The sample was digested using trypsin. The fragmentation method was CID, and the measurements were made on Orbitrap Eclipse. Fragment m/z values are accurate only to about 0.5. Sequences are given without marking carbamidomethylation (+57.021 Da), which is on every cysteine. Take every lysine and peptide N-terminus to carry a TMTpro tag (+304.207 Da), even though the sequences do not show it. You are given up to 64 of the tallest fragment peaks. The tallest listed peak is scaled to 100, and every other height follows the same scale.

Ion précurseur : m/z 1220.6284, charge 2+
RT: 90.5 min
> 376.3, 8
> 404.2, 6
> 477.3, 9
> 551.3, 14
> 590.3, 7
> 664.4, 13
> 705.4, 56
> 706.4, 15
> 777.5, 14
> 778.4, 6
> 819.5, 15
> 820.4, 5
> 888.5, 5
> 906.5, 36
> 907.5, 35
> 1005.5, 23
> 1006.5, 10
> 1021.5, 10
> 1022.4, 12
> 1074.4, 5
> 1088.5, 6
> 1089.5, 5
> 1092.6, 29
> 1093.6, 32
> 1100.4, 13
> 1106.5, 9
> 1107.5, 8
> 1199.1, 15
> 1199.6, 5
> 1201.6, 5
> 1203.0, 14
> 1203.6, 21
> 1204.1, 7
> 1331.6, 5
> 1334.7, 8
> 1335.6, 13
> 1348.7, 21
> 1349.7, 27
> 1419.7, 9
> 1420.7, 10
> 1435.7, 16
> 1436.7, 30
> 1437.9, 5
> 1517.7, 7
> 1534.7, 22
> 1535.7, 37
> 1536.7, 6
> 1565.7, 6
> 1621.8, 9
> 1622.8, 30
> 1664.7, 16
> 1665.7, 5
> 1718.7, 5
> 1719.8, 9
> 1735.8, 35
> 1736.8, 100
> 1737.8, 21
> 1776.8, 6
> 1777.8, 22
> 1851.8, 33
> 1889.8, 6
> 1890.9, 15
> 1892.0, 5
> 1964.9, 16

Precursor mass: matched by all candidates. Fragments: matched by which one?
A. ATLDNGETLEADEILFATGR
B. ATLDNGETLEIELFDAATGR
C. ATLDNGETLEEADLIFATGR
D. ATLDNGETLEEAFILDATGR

Select A (ATLDNGETLEADEILFATGR). For the b and y ions, the match counts are 23 for A, 14 for B, 19 for C and 14 for D.

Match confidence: secure
Assigned peaks:
b4	705.4
y8	906.5
y16	1735.8
y10	1092.6
b7	1005.5
b12	1534.7
y11-H2O	1203.6
b10	1348.7
y13	1435.7
b4 isotope	706.4
b5	819.5
y7	777.5
y5	551.3
y6	664.4
b7 isotope	1006.5
y9	1021.5
y15	1621.8
b11	1419.7
b2	477.3
b8	1106.5
b1	376.3
y12	1334.7
b3	590.3
b12-NH3	1517.7
b8-H2O	1088.5
y7 isotope	778.4
b15	1889.8
y4	404.2
b14	1776.8
y8-H2O	888.5
b10-NH3	1331.6
y16-NH3	1718.7
y10-H2O	1074.4
b5 isotope	820.4
b9-H2O	1201.6